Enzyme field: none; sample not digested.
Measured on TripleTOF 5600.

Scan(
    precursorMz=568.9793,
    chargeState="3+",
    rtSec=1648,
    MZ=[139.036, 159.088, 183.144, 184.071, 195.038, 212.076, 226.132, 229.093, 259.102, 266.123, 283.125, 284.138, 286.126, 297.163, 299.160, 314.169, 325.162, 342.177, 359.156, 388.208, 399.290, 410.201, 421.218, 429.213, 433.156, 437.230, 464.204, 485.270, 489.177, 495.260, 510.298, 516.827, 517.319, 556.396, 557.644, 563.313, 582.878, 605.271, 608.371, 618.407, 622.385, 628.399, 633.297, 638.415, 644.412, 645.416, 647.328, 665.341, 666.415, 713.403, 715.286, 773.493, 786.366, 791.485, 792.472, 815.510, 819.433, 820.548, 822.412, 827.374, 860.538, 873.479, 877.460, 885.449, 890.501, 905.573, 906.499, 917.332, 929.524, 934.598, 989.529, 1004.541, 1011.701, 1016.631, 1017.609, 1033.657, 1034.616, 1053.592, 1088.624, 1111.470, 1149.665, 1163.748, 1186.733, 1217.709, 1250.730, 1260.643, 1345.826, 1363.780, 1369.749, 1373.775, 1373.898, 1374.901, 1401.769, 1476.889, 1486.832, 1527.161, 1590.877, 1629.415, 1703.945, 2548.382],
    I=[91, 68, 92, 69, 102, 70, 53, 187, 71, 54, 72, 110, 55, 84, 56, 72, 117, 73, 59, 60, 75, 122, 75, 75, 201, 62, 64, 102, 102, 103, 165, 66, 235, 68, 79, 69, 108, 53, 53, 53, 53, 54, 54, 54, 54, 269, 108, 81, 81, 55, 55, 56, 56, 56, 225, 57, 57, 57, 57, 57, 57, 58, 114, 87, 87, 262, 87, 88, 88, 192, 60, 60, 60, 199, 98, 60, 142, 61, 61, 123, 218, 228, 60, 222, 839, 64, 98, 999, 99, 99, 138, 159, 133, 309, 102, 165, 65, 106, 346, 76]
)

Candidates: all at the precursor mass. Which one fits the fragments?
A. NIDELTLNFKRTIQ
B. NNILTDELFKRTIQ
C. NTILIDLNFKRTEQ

B, namely NNILTDELFKRTIQ. Matched b and y ions by option: 6 for A, 11 for B and 1 for C.

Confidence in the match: good
Peak annotations:
| m/z | ion |
|---|---|
| 1363.78 | y11 |
| 1250.73 | y10 |
| 1476.89 | y12 |
| 645.42 | y5 |
| 905.57 | y7 |
| 517.32 | y4 |
| 792.47 | y6 |
| 1149.67 | y9 |
| 1016.63 | y8-H2O |
| 229.09 | b2 |
| 1034.62 | y8 |
| 325.16 | b3-NH3 |
| 1017.61 | y8-NH3 |
| 342.18 | b3 |
| 212.08 | b2-NH3 |
| 563.31 | p-NH3+++ |
| 1590.88 | y13 |
| 628.40 | y5-NH3 |